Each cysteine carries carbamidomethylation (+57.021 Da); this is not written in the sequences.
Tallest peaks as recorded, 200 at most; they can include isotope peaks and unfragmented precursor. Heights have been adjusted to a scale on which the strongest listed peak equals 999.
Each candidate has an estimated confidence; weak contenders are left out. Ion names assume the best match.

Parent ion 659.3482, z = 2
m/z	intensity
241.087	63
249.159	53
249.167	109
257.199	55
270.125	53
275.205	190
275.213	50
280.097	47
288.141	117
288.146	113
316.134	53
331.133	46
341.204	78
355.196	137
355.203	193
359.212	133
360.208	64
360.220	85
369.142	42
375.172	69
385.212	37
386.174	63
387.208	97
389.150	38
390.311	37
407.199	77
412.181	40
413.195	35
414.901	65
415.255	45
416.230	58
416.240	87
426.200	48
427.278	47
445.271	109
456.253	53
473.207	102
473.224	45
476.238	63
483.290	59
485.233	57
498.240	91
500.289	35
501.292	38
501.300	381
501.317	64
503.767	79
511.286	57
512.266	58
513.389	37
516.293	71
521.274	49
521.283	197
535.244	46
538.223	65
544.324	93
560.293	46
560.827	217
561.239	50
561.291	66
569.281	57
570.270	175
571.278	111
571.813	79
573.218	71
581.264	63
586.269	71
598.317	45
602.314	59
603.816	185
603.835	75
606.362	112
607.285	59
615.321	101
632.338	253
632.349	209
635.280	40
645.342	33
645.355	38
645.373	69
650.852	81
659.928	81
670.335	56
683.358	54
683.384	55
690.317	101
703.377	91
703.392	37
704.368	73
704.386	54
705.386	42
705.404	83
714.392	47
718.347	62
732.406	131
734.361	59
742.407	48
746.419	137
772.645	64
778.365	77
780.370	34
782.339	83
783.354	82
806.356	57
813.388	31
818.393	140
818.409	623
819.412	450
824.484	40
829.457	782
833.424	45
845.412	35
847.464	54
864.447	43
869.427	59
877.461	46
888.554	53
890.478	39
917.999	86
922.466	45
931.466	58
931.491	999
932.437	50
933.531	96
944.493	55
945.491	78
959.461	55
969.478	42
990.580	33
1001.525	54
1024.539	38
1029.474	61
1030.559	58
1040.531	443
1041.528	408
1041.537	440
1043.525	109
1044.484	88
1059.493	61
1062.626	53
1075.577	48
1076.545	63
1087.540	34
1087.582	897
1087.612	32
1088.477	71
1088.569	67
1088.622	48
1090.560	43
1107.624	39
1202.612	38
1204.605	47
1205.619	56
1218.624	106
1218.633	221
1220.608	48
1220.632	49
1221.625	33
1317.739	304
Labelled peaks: 275.205 -> y2 +KK, 501.300 -> y4 +PE, 632.349 -> y5 +M, 703.377 -> y6 +A, 818.409 -> y7 +D, 931.491 -> y8 +L, 1030.559 -> y9 +V, 1087.582 -> y10 +G, 1218.624 -> y11 +M, 288.141 -> b3 +VMG, 387.208 -> b4 +V, 500.289 -> b5 +L, 615.321 -> b6 +D, 257.199 -> y2-H2O, 483.290 -> y4-H2O, 270.125 -> b3-H2O, 359.212 -> a4, 355.196 -> int. PEK, 385.212 -> int. GVLD, 704.386 -> y6 iso1, 705.386 -> y6 iso2, 819.412 -> y7 iso1
Possible sequences:
- VMGVLDAMPEKK - 99%
Modifications: none | Chemical formula: C57H100N14O17S2 | Calculated monoisotopic mass: 1316.6832 Da | Explained intensity: 30% | Backbone bonds with an ion: 9 of 11 | Species: Chryseobacterium nematophagum | Observed mass: 1316.682 Da | Order taken from the database: P9-E10

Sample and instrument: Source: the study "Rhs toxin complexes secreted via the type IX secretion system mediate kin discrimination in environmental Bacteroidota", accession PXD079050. The sample was sourced from Chryseobacterium nematophagum. Experimental condition: material: culture supernatant (secreted proteins); genotype: wild type; time: overnight culture; extract: TCA precipitation. The proteins were cleaved with trypsin. The data come from timsTOF HT.